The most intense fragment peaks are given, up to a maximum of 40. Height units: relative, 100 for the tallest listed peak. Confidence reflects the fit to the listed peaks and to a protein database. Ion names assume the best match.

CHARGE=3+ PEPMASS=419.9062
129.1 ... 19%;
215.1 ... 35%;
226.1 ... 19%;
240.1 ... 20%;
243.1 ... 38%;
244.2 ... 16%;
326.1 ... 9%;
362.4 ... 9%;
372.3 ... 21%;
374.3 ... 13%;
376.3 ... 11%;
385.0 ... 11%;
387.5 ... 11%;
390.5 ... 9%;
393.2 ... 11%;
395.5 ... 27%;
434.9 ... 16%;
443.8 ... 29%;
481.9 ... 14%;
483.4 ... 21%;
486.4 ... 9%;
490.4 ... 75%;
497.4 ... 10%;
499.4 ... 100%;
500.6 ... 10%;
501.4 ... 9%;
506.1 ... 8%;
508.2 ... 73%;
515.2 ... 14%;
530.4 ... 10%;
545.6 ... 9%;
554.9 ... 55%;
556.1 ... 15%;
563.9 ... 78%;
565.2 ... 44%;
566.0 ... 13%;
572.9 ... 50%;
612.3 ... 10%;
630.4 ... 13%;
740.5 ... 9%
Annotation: 508.2 (y8++ or b8++), 572.9 (y9++), 243.1 (b2), 215.1 (a2), 443.8 (y7++ or b7++), 483.4 (y4-H2O or b4-NH3), 372.3 (y3), 226.1 (y2-H2O or b2-NH3), 434.9 (b7-H2O++ or y7-H2O++), 244.2 (y2), 630.4 (y5), 612.3 (y5-H2O), 740.5 (y6-H2O or b6-NH3)
Peptide: LEEKKEEKPK
Conf.: 99%
Close rivals: none close
Calculated monoisotopic mass: 1256.6976 Da
Share of listed intensity explained: 36%
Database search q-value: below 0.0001
Taxon: Mus musculus
Measured neutral mass: 1256.697 Da
Stretches of unproven order: E3-K5, P9-K10

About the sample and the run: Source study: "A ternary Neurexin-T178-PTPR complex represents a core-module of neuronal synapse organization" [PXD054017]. Species listed for the study: Mus musculus and Rattus norvegicus. Sample conditions: material: brain membrane fraction; treatment: affinity purification with anti-NRX1A; method: Orbitrap Elite, CID top10. Protease: trypsin. The fragment scans are low resolution (about ±0.5 m/z).